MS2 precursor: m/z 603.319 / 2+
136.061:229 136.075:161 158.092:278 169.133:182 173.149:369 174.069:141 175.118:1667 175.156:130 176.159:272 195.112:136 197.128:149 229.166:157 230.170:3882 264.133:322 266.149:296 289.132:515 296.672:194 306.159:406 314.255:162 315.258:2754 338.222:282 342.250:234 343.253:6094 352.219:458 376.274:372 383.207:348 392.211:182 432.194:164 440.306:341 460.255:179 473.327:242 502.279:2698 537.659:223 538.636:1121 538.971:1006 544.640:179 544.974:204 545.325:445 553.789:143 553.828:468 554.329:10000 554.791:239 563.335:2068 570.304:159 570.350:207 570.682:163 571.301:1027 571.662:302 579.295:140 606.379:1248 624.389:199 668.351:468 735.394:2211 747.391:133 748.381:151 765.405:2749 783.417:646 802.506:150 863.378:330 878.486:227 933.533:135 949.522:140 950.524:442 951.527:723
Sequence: [+229.1629]-LPPS[+79.9663]PVMR
Certainty: 90%
Could also be: [+229.1629]-IPPS[+79.9663]PVMR (confidence 10%)
The sequence fits with Ile and with Leu.
Formula: C48[13C]4H90N12[15N]O15PS
Calculated monoisotopic mass: 1204.6242 Da
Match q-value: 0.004
Measured neutral mass: 1204.623 Da
Marked peaks (top candidate): 554.329 is precursor-H3PO4 2+, 343.253 is b1, 230.170 is tag ion, 315.258 is a1, 765.405 is y7-H3PO4, 502.279 is y4, 175.118 is y1, 606.379 is b4-H3PO4, 571.301 is y5-H3PO4, 289.132 is y2-NH3, 668.351 is y6-H3PO4, 306.159 is y2, 383.207 is y7-H3PO4 2+, 440.306 is b2, 863.378 is y7, 158.092 is y1-NH3, 169.133 is internal PV-CO, 432.194 is y7 2+, 802.506 is b6-H3PO4, 197.128 is internal PV, 195.112 is internal PP, 933.533 is b7-H3PO4

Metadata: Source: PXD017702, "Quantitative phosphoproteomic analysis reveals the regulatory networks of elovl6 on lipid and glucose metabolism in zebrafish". The sample was prepared from Danio rerio. Conditions of this sample: material: liver; extract: IMAC phosphopeptide enrichment; tmt mix: wild type and elovl6 knockout livers. Enzyme: trypsin. The instrument was Q Exactive Plus, and the fragmentation method was HCD.